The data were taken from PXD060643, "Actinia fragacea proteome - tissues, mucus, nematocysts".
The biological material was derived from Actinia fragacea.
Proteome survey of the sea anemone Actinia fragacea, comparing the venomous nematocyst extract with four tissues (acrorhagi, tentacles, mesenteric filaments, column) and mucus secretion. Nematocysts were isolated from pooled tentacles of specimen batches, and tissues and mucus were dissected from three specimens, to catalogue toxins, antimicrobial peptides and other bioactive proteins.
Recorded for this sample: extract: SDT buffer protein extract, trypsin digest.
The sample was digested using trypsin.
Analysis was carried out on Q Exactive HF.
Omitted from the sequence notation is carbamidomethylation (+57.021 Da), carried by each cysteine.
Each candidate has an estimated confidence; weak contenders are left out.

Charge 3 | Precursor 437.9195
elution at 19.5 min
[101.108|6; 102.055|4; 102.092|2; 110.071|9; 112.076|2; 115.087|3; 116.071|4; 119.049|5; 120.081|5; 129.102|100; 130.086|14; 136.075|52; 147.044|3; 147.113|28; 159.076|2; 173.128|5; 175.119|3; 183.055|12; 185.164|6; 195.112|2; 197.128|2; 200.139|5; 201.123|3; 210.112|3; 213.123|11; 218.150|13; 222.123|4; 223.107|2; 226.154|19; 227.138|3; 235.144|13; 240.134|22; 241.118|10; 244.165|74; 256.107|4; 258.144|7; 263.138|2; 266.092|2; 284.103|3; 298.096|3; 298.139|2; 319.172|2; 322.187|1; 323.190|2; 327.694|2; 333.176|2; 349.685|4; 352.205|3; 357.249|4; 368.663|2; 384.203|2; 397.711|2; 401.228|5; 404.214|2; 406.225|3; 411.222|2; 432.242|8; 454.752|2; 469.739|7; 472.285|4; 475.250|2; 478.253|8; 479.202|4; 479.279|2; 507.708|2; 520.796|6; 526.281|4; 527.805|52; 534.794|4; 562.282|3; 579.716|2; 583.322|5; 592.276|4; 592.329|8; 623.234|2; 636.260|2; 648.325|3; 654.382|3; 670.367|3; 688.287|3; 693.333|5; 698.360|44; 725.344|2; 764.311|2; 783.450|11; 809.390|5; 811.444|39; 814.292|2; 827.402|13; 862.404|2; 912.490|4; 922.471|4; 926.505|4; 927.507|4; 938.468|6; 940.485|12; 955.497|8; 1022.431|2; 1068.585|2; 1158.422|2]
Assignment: M(+15.99)LHKTALKEPK
Estimated probability: 80%
Neutral mass: 1310.737 Da
Explained peaks: {"129.102": "y1-H2O", "244.165": "y2", "698.360": "b6", "811.444": "b7", "147.113": "y1", "226.154": "y2-H2O", "130.086": "y1-NH3", "783.450": "a7", "110.071": "imm. H", "432.242": "p-NH3+++", "101.108": "imm. K", "583.322": "b10++", "102.055": "imm. E", "534.794": "b9++", "526.281": "b4", "349.685": "b6++", "670.367": "a6", "227.138": "y2-NH3", "406.225": "b7++", "397.711": "b7-NH3++", "197.128": "b2-CH4SO", "1068.585": "b9"}